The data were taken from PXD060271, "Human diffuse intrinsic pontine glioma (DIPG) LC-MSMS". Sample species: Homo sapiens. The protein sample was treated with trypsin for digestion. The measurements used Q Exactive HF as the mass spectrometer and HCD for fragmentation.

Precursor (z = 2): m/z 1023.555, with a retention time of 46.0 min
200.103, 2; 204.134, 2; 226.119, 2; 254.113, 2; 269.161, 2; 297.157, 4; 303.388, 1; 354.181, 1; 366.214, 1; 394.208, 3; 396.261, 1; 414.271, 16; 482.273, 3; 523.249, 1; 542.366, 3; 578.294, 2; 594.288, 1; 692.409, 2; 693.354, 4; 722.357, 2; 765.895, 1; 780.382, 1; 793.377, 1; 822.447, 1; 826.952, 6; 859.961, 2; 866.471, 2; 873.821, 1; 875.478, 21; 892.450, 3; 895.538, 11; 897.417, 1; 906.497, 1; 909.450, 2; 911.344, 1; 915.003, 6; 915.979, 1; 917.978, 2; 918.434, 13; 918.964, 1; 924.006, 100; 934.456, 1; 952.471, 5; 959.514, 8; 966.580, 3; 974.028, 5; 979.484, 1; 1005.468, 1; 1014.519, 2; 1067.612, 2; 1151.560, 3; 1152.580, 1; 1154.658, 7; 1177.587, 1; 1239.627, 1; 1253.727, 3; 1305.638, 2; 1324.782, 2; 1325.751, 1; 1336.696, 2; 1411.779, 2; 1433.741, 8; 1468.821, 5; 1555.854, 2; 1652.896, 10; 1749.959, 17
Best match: AGAPPPSGSAVSTAPQQKPIGK (confident)
Modified residues: none
Calculated mass: 2045.0906 Da
Share of listed intensity explained: 79%
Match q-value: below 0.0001
Measured neutral mass: 2045.095 Da
Order taken from the database: A1-G2, P15-Q17, P19-I20, G21-K22
Ion assignments:
| m/z | ion |
|---|---|
| 204.13 | y2 |
| 414.27 | y4 |
| 542.37 | y5 |
| 895.54 | y8 |
| 966.58 | y9 |
| 1067.61 | y10 |
| 1154.66 | y11 |
| 1253.73 | y12 |
| 1324.78 | y13 |
| 1411.78 | y14 |
| 1468.82 | y15 |
| 1555.85 | y16 |
| 1652.90 | y17 |
| 826.95 | y17²⁺ |
| 1749.96 | y18 |
| 875.48 | y18²⁺ |
| 924.01 | y19²⁺ |
| 959.51 | y20²⁺ |
| 200.10 | b3 |
| 297.16 | b4 |
| 394.21 | b5 |
| 578.29 | b7 |
| 722.36 | b9 |
| 793.38 | b10 |
| 892.45 | b11 |
| 979.48 | b12 |
| 1151.56 | b14 |
| 396.26 | y4-H2O |
| 866.47 | y18-H2O²⁺ |
| 915.00 | y19-H2O²⁺ |
| 269.16 | a4 |
| 366.21 | a5 |
| 226.12 | internal-PQ |
| 482.27 | internal-PQQK |
| 523.25 | internal-PPPSGS |
| 692.41 | internal-PQQKPI |